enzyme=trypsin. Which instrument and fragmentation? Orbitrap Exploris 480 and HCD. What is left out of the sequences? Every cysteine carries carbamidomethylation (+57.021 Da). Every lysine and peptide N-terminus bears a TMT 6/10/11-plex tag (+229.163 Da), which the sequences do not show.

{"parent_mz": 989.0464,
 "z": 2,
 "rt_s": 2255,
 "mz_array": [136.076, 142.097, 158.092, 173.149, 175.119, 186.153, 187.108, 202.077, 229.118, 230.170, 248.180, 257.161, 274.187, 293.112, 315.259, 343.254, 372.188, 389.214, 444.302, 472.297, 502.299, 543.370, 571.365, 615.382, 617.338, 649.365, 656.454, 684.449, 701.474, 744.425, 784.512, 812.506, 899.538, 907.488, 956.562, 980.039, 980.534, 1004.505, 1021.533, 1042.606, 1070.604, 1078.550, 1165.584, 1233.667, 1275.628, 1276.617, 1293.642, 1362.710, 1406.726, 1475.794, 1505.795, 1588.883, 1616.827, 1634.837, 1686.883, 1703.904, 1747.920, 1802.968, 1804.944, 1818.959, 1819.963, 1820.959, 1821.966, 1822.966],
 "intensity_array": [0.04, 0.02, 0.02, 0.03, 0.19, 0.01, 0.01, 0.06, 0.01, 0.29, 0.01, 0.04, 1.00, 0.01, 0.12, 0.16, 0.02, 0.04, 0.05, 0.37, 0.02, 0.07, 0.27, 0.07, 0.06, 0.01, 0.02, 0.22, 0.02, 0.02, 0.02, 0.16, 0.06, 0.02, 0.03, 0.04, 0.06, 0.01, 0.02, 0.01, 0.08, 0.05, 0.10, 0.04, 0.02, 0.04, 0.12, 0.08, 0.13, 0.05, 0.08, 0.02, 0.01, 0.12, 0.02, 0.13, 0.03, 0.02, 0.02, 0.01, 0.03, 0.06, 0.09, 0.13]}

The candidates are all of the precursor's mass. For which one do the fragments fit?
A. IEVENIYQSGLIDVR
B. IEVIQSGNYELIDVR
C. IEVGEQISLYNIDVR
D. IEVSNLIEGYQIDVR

Best fit: B
The counts of b and y ions that match are 16 for A, 28 for B, 14 for C and 14 for D.

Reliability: 99%
Peaks accounted for:
| m/z | ion |
|---|---|
| 175.119 | y1 |
| 274.187 | y2 |
| 389.214 | y3 |
| 502.299 | y4 |
| 615.382 | y5 |
| 744.425 | y6 |
| 907.488 | y7 |
| 1021.533 | y8 |
| 1078.550 | y9 |
| 1165.584 | y10 |
| 1293.642 | y11 |
| 1406.726 | y12 |
| 1505.795 | y13 |
| 1634.837 | y14 |
| 343.254 | b1 |
| 472.297 | b2 |
| 571.365 | b3 |
| 684.449 | b4 |
| 812.506 | b5 |
| 899.538 | b6 |
| 956.562 | b7 |
| 1070.604 | b8 |
| 1233.667 | b9 |
| 1362.710 | b10 |
| 1475.794 | b11 |
| 1588.883 | b12 |
| 1703.904 | b13 |
| 1802.968 | b14 |
| 158.092 | y1-NH3 |
| 257.161 | y2-NH3 |
| 372.188 | y3-NH3 |
| 1004.505 | y8-NH3 |
| 1275.628 | y11-H2O |
| 1276.617 | y11-NH3 |
| 1616.827 | y14-H2O |
| 1686.883 | b13-NH3 |
| 315.259 | a1 |
| 444.302 | a2 |
| 543.370 | a3 |
| 656.454 | a4 |
| 784.512 | a5 |
| 1042.606 | a8 |
| 980.039 | parent-H2O 2+ |
| 980.534 | parent-NH3 2+ |
| 229.118 | int EV |
| 293.112 | int YE |
| 136.076 | Y immonium |
| 230.170 | cleaved tag |